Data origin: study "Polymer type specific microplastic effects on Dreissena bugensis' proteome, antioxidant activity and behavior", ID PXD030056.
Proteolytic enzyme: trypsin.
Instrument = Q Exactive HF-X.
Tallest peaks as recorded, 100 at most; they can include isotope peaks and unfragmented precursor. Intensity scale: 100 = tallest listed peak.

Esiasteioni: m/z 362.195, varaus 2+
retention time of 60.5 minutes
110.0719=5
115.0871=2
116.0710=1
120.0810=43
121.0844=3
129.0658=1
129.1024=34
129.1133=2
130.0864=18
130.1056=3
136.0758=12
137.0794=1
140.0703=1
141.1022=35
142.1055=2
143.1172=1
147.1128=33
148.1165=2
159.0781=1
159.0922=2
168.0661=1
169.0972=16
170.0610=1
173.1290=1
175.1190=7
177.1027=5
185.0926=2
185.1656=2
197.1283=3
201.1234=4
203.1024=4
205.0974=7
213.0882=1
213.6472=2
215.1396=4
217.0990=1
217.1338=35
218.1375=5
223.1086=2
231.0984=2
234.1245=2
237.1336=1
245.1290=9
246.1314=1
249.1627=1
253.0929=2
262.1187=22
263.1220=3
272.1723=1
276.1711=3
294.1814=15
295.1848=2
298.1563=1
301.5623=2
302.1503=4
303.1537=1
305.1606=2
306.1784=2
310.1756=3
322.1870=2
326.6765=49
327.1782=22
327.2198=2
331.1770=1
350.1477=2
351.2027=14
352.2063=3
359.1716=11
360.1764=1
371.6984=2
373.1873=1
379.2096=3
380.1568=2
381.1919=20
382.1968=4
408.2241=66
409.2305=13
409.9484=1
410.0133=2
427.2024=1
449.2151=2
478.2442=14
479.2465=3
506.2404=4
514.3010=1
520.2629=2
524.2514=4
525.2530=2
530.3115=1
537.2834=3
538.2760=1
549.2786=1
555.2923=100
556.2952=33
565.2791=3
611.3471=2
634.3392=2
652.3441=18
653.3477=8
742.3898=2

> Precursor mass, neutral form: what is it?
Multiplying (m/z − 1.00728) by 2 gives a neutral mass of 722.375 Da.

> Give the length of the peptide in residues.
The peptide is 7 residues long.

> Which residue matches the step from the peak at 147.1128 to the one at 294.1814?
Observed 147.0686, residue mass 147.0684, matched to phenylalanine (F).

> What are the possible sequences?
* APFGGFK	high

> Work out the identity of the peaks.
y1 147.1128, y2 294.1814, y3 351.2027, y4 408.2241, y5 555.2923, y6 652.3441, y6^2 326.6765, b2 169.0972, b4 373.1873, y1-18 129.1024, y1-17 130.0864, y2-18 276.1711, b3-18 298.1563, a2 141.1022, internal FG-28 177.1027, internal FG 205.0974, internal PF-28 217.1338, internal PF 245.1290, internal FGG 262.1187, internal PFG 302.1503, internal PFGG 359.1716, internal PFGGF 506.2404, imm F 120.0810, imm F isotope 121.0844, y1-18 isotope 130.1056, a2 isotope 142.1055, y1 isotope 148.1165, internal PF-28 isotope 218.1375, internal PF isotope 246.1314, internal FGG isotope 263.1220, y2 isotope 295.1848, internal PFG isotope 303.1537, y6^2 isotope 327.1782, y3 isotope 352.2063, internal PFGG isotope 360.1764, y4 isotope 409.2305, y5 isotope 556.2952, y6 isotope 653.3477

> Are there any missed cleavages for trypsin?
No missed sites.

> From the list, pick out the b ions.
b2 and b4.

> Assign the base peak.
You are looking at y5 at m/z 555.2923, which corresponds to the last 5 residues (FGGFK), charge 1+.